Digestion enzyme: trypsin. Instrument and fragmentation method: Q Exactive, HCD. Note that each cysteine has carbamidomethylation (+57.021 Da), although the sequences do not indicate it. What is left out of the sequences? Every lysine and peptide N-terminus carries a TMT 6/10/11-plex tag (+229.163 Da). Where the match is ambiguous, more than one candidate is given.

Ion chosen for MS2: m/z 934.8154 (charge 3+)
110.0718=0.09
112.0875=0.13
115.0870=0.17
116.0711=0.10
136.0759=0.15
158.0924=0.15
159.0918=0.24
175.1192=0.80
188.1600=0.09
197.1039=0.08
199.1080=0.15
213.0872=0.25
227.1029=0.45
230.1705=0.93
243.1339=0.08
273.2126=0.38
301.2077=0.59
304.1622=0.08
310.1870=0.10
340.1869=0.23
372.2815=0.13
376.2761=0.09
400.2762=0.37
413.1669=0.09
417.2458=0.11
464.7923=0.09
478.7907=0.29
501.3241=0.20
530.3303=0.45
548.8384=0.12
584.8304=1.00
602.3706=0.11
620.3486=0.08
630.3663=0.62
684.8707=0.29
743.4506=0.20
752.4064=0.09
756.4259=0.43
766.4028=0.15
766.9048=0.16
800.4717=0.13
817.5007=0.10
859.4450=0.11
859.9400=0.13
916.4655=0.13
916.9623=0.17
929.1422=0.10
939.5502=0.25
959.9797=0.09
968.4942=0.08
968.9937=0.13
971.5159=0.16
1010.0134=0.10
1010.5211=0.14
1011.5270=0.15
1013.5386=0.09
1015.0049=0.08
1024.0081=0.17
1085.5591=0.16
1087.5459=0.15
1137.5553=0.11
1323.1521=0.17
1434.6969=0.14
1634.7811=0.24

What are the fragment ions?
mz,ion
175.1192,y1
304.1622,y2
417.2458,y3
530.3303,y4
756.4259,y6
971.5159,y8
1085.5591,y9
1434.6969,y11
1634.7811,y13
301.2077,b1
400.2762,b2
501.3241,b3
630.3663,b4
743.4506,b5
800.4717,b6
478.7907,b7^2
584.8304,b9^2
620.3486,b10^2
684.8707,b11^2
766.4028,b12^2
859.4450,b13^2
916.4655,b14^2
959.9797,b15^2
1024.0081,b16^2
158.0924,y1-17
939.5502,b7-17
1015.0049,b16-18^2
273.2126,a1
372.2815,a2
602.3706,a4
929.1422,precursor-17^3
199.1080,internal PE-28
213.0872,internal PD
227.1029,internal PE
243.1339,internal EL
340.1869,internal PEI
413.1669,internal PDAE
112.0875,immonium R-17
136.0759,immonium Y
159.0918,immonium W
230.1705,cleaved tag
766.9048,b12^2+i
859.9400,b13^2+i
916.9623,b14^2+i

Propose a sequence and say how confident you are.
AVTELGRPDAEYWNSQPEILER
Estimated confidence: 99%
Runners-up: nothing close